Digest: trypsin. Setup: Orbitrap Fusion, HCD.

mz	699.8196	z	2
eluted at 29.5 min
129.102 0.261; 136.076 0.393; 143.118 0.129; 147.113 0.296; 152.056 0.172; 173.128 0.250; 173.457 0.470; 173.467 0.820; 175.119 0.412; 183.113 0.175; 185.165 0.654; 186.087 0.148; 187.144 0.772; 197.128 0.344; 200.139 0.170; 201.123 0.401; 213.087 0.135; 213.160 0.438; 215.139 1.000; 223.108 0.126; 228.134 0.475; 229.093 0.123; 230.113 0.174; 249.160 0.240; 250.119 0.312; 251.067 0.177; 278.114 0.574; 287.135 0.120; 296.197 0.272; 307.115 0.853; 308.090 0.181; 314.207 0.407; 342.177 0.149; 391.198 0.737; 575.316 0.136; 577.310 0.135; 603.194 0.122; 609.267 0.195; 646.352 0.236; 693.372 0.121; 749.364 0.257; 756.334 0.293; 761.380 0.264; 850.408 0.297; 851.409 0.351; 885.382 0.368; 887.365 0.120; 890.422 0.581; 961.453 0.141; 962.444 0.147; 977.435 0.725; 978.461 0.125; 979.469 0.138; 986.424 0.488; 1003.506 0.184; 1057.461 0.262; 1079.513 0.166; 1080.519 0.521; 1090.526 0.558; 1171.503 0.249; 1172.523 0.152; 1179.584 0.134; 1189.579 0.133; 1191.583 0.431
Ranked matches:
1) LNNATEFMSSER (confidence 99%)
PTMs: none
Precursor mass error: +0.1 ppm
Explained intensity: 19%
Cleavages seen: 8 of 11
Neutral mass: 1397.625 Da
Order taken from the database: L1-N2, M8-S9, S10-E11
Marked peaks: y3 = 391.198 | y8 = 986.424 | b2 = 228.134 | y1 = 175.119 | y7 = 885.382 | y6 = 756.334 | y9 = 1057.461 | y10 = 1171.503 | y5 = 609.267 | a2 = 200.139 | b3 = 342.177 | y2-NH3 = 287.135